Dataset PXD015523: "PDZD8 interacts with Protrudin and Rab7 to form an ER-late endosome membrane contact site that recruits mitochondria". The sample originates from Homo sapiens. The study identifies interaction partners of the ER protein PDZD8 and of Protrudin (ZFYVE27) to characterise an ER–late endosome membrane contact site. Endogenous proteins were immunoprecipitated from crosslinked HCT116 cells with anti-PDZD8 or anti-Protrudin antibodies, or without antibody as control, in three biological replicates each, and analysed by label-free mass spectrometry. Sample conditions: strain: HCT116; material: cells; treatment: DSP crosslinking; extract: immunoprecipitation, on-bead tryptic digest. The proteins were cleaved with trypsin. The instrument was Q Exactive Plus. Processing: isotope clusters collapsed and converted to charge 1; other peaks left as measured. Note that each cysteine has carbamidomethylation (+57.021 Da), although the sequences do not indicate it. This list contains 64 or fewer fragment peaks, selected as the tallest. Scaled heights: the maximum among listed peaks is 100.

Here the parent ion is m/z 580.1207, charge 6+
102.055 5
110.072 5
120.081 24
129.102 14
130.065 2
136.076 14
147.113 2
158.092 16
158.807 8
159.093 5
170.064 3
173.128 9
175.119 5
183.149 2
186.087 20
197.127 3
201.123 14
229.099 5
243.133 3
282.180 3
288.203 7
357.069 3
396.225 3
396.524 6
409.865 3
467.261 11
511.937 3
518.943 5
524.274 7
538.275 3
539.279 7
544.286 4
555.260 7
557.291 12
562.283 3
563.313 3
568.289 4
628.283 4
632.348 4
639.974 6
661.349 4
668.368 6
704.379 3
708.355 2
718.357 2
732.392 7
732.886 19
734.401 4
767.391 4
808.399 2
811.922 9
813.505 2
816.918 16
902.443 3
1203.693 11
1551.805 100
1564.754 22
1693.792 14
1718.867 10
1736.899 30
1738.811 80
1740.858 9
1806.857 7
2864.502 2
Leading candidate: VTVQELDGSFNHTLQIEENSLKHDIPCHSK
Probability: 0.90
Other contenders: none
Modified residues: only the fixed ones; Formula: C149H235N43O51S; Calculated mass: 3474.6838 Da; Mass error: -0.9 ppm; From protein: Transcription initiation factor TFIID subunit 2 (TAF2, Q6P1X5); Protein positions: 566-595; Organism: Homo sapiens; Observed mass: 3474.681 Da; Stretches of unproven order: V1-T2, V3-E5, L6-Q15, N19-I25, P26-S29
Identified fragments: 147.113 [y1] | 628.283 [y5] | 718.357 [y12++] | 1564.754 [y13] | 1693.792 [y14] | 1806.857 [y15] | 201.123 [b2] | 557.291 [b5] | 129.102 [y1-H2O] | 282.180 [b3-H2O] | 539.279 [b5-H2O] | 767.391 [b7-H2O] | 173.128 [a2] | 102.055 [immonium E] | 110.072 [immonium H] | 120.081 [immonium F]